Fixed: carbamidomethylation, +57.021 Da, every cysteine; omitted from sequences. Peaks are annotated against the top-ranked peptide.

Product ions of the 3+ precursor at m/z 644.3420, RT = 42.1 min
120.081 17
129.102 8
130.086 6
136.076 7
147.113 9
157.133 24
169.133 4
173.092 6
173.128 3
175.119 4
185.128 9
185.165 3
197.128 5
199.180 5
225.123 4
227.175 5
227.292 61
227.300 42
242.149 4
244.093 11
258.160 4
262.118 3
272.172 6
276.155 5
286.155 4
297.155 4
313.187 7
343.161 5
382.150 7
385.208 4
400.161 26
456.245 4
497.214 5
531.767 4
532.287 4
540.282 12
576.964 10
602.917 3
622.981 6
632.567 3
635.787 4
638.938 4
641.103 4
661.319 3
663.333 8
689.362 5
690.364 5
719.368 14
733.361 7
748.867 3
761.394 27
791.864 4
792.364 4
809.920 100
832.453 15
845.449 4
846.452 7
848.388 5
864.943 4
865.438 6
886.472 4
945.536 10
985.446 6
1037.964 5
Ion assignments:
| m/z | ion |
|---|---|
| 175.119 | y1 |
| 272.172 | y2 |
| 532.287 | y4 |
| 733.361 | y6 |
| 848.388 | y7 |
| 985.446 | y8 |
| 663.333 | y11 2+ |
| 761.394 | y13 2+ |
| 809.920 | y14 2+ |
| 540.282 | y14 3+ |
| 185.128 | b2 |
| 313.187 | b3 |
| 864.943 | y15-H2O 2+ |
| 865.438 | y15-NH3 2+ |
| 157.133 | a2 |
| 136.076 | imm Y |
Peptide call: ALQPPVVQLHDSNPYPR
Confidence in the match: 99%
Other candidates: -
Modifications: none
Elemental formula: C87H135N25O25
Intensity explained: 38%
Bonds covered: 10 of 16
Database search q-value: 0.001
Protein match: Collagen alpha-1(XVIII) chain (COL18A1, P39060)
Protein's organism: Homo sapiens
Cleavage: one end was not made by the enzyme
Stretches of unproven order: A1-L2, P5-V6, V7-L9, S12-N13, P14-Y15

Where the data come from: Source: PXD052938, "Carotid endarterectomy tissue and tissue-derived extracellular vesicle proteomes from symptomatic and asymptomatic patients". In terms of species, the sample is from Homo sapiens. Proteolysis was carried out with trypsin. MS2 spectra: HCD, acquired on Orbitrap Exploris 480.